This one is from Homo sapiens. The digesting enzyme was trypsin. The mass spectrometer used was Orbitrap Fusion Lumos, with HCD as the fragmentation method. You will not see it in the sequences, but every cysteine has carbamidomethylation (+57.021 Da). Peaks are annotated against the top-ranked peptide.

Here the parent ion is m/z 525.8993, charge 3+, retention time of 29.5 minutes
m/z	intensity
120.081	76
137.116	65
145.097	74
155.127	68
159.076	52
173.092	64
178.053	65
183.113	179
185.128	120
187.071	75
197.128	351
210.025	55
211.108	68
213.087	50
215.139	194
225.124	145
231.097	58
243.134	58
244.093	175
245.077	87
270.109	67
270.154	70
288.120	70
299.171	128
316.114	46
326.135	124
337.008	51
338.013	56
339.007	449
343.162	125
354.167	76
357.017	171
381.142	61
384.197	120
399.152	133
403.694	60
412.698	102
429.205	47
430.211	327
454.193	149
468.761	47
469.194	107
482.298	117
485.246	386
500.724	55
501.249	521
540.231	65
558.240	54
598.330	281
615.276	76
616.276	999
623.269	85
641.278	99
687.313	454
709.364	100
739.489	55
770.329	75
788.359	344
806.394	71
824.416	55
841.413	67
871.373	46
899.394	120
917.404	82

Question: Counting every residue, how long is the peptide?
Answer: Residues: 14.

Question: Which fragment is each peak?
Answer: 185.128 = y1 +R[+10.0083]; 299.171 = y2 +N; 430.211 = y3 +M; 501.249 = y4 +A; 616.276 = y5 +D; 687.313 = y6 +A; 788.359 = y7 +T; 917.404 = y8 +E; 243.134 = b2 +EL; 558.240 = b5 +EDA; 899.394 = y8-18; 500.724 = y9-18^2; 225.124 = b2-18; 354.167 = b3-18; 469.194 = b4-18; 540.231 = b5-18; 641.278 = b6-18; 770.329 = b7-18; 871.373 = b8-18; 215.139 = a2; 145.097 = internal-AT-28; 159.076 = internal-DA-28; 173.092 = internal-AT; 187.071 = internal-DA; 213.087 = internal-TE-18; 231.097 = internal-TE; 245.077 = internal-ED; 270.109 = internal-DAT-18; 288.120 = internal-DAT; 316.114 = internal-EDA

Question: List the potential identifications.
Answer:
  ELEDATETADAMNR[+10.0083] | very strong, 99%

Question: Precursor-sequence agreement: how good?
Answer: Error +0.2 ppm vs. calculated m/z 525.8992.

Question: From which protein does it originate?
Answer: Myosin-9 (MYH9, P35579), residues 1899 to 1912.

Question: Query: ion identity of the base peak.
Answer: m/z: 616.276 | Ion: y5 | Description: the last 5 residues (DAMNR), charge 1+

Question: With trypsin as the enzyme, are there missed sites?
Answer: No, none.